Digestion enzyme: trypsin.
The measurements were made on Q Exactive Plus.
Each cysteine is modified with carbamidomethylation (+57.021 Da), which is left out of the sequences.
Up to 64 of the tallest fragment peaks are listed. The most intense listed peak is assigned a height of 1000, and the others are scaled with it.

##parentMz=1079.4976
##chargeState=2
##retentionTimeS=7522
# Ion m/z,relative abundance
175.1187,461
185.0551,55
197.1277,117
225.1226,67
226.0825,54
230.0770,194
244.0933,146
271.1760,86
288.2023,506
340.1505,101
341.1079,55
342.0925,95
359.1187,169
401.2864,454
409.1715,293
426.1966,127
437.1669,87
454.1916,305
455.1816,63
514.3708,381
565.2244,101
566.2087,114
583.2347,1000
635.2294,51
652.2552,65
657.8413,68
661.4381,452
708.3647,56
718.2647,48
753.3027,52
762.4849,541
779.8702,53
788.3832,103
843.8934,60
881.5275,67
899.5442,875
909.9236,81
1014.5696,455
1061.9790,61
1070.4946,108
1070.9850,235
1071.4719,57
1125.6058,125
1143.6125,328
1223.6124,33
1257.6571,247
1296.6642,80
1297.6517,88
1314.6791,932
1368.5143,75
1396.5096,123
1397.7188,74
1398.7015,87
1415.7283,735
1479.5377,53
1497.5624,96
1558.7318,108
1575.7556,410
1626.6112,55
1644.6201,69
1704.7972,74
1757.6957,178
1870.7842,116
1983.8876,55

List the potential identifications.
1) (pyro)-QIDNECTGNEDHTFLILR, probability 99%

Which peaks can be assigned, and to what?
* 175.12 = y1
* 288.20 = y2
* 401.29 = y3
* 514.37 = y4
* 661.44 = y5
* 762.48 = y6
* 899.54 = y7
* 1014.57 = y8
* 1143.61 = y9
* 1257.66 = y10
* 1314.68 = y11
* 657.84 = y11++
* 1415.73 = y12
* 708.36 = y12++
* 1575.76 = y13
* 788.38 = y13++
* 1704.80 = y14
* 909.92 = y15++
* 225.12 = b2
* 340.15 = b3
* 454.19 = b4
* 583.23 = b5
* 1396.51 = b12
* 1497.56 = b13
* 1644.62 = b14
* 1757.70 = b15
* 1870.78 = b16
* 1983.89 = b17
* 271.18 = y2-NH3
* 881.53 = y7-H2O
* 1125.61 = y9-H2O
* 1296.66 = y11-H2O
* 1297.65 = y11-NH3
* 1397.72 = y12-H2O
* 1398.70 = y12-NH3
* 1558.73 = y13-NH3
* 779.87 = y13-NH3++
* 843.89 = y14-H2O++
* 437.17 = b4-NH3
* 565.22 = b5-H2O
* 566.21 = b5-NH3
* 1479.54 = b13-H2O
* 1626.61 = b14-H2O
* 197.13 = a2
* 426.20 = a4
* 1368.51 = a12
* 1070.49 = prec-H2O++
* 1070.99 = prec-NH3++
* 226.08 = int NE-H2O
* 230.08 = int DN
* 244.09 = int NE
* 341.11 = int DNE-H2O
* 359.12 = int DNE

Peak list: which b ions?
b2, b3, b4, b5, b12, b13, b14, b15, b16 and b17.

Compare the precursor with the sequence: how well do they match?
The calculated m/z comes out at 1079.4971, for an error of +0.4 ppm.

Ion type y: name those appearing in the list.
y1, y2, y3, y4, y5, y6, y7, y8, y9, y10, y11, y12, y13, y14 and y15.

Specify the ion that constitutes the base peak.
m/z 583.2347 is assigned as b5, that is, the first 5 residues (QIDNE), charge 1+.